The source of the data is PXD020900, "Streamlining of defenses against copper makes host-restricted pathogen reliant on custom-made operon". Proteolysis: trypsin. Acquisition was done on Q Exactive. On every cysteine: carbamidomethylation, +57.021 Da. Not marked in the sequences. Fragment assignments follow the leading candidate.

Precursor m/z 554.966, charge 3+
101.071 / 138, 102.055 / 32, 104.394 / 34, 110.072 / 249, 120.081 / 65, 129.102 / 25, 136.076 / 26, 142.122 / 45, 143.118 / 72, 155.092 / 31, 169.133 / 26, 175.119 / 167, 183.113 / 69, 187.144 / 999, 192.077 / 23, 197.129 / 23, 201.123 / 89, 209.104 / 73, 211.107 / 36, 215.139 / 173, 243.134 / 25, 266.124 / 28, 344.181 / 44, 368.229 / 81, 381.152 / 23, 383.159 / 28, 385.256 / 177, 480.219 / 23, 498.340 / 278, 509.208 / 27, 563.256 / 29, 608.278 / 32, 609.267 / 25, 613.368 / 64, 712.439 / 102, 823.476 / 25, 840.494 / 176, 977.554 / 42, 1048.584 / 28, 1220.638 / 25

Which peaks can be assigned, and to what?
immonium Q (101.071) | immonium E (102.055) | immonium H (110.072) | y1 (175.119) | a2 (187.144) | b2-H2O (197.129) | internal-AH (209.104) | b2 (215.139) | internal-LE (243.134) | internal-HQ (266.124) | b3 (344.181) | y3-NH3 (368.229) | internal-GDAH (381.152) | y3 (385.256) | internal-HQVD (480.219) | y4 (498.340) | y5 (613.368) | y6 (712.439) | y7 (840.494) | y8 (977.554) | y9 (1048.584) | y11 (1220.638)

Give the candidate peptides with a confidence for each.
TLEVGDAHQVDIPLR
Match confidence: 99%
Alternatives: none